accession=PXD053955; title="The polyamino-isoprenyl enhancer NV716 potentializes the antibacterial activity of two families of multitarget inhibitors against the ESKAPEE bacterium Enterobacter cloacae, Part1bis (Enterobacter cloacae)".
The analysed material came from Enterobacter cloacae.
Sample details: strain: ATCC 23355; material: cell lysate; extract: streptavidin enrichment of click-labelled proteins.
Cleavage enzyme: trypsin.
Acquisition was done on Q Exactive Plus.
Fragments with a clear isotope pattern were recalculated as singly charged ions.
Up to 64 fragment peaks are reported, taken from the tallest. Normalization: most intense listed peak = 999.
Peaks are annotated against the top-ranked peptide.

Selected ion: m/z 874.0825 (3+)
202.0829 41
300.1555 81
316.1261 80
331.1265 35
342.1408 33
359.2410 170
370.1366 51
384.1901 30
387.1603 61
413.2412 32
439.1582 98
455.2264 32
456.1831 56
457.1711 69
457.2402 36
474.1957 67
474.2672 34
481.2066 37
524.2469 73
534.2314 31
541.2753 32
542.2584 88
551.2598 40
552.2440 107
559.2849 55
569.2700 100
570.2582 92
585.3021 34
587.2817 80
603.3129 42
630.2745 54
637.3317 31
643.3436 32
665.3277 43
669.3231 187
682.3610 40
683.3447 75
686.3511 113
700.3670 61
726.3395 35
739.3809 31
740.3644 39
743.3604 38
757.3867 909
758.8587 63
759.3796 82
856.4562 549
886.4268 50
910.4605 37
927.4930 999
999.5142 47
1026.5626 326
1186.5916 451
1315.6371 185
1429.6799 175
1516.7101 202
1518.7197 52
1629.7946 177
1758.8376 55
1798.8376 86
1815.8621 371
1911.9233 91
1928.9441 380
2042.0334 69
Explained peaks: nothing assigned
Proposed peptides: no reliable match
Neutral mass: 2619.226 Da